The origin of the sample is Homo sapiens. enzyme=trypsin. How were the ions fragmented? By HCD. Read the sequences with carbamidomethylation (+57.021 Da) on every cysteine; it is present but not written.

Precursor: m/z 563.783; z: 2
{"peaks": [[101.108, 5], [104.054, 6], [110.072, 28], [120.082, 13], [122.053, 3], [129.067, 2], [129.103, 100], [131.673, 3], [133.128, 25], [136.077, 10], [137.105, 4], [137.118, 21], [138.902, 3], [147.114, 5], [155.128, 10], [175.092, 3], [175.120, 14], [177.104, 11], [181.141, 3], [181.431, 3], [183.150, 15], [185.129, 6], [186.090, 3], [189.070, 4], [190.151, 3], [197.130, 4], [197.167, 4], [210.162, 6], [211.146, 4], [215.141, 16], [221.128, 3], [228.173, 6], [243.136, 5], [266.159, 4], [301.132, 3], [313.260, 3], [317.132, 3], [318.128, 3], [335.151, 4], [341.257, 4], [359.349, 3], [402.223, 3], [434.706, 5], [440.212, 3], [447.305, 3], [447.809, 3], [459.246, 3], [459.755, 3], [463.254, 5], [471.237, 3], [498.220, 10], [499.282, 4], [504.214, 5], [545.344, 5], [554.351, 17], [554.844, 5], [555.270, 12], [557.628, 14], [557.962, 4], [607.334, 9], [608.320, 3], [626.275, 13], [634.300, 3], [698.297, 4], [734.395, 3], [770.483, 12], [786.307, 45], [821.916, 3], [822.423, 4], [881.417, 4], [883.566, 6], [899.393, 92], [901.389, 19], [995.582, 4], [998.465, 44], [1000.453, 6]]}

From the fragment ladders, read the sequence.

The precursor ion at m/z 563.783 carries charge 2+, so its neutral mass is 1125.551 Da.

For the y series, read from the C-terminus and start from water plus a proton (19.018):
y1 175.120: +156.102 = R
y2 335.151: +160.031 = C(+57.02)
y3 498.220: +163.069 = Y
y4 626.275: +128.055 = Q
y5 786.307: +160.032 = C(+57.02)
y6 899.393: +113.086 = L/I
y7 998.465: +99.072 = V
Whole peptide (MH+) minus the last y ion: 128.09 = K

b ladder as read from the N-terminus, with a proton (1.007) as the base:
b2 228.173: +227.166 = a gap that fits K + V (order open)
b3 341.257: +113.084 = L/I

The peptide matched here is KVICQYCR; its mass is calculated as 1125.542 Da. Caveat: nothing in these steps tells L from I.

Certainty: almost certain
Assigned peaks: y6 899.393, y5 786.307, y7 998.465, y1 175.120, y4 626.275, parent-NH3++ 555.270, y3 498.220, imm Y 136.077, b2 228.173, b2-H2O 210.162, a1 101.108, b3 341.257, b2-NH3 211.146, y2 335.151, a3 313.260, y2-NH3 318.128